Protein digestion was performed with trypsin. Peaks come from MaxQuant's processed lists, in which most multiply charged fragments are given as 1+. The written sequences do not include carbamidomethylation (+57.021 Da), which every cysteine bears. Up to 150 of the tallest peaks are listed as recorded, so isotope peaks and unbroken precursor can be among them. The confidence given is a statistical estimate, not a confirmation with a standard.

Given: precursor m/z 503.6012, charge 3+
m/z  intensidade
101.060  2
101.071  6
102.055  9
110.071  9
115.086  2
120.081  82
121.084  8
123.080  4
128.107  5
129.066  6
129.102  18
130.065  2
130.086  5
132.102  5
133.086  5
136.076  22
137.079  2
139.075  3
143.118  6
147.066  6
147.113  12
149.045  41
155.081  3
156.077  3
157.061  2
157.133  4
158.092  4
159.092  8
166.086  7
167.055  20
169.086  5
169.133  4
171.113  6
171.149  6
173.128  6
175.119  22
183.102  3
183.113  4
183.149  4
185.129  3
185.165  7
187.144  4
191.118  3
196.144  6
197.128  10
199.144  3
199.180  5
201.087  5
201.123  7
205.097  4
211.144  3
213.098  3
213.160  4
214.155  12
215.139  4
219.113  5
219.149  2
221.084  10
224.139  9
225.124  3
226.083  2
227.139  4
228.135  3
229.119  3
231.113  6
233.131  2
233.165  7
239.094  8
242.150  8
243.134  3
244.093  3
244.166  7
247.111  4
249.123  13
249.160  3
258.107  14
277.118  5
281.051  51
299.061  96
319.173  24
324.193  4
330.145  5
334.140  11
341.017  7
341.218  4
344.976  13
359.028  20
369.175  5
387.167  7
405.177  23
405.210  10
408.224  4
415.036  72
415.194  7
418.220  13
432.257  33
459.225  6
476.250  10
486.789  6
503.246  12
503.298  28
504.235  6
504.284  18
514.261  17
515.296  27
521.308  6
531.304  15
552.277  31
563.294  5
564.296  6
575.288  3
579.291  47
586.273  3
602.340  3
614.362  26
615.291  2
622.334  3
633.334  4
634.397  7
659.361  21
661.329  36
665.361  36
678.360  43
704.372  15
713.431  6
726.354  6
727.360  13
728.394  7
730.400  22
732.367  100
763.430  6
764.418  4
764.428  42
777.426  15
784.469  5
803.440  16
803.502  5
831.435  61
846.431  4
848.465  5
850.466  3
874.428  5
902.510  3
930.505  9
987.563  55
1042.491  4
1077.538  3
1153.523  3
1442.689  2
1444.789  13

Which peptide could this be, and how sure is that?
  REEVFAVVM(ox)IGSR (99%)

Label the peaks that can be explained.
732.367 is b6, 120.081 is F immonium, 831.435 is b7, 579.291 is y5, 678.360 is y6, 661.329 is b5, 432.257 is y4, 515.296 is y5-CH4SO, 614.362 is y6-CH4SO, 319.173 is y3, 405.177 is internal-M(ox)IGS, 175.119 is y1, 514.261 is b4, 803.440 is a7, 704.372 is a6, 777.426 is y7, 249.123 is b4-NH3++, 930.505 is b8, 102.055 is E immonium, 121.084 is F immonium isotope, 415.194 is b3, 713.431 is y7-CH4SO, 848.465 is y8, 784.469 is y8-CH4SO, 633.334 is a5, 158.092 is y1-NH3, 902.510 is a8, 1077.538 is b9

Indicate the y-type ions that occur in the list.
y1, y3, y4, y5, y6, y7 and y8.

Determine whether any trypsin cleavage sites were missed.
1, after R1.

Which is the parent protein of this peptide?
50S ribosomal protein L21, chloroplastic (LOC104234248, A0A1U7X1R7, Nicotiana sylvestris), residues 92 to 104.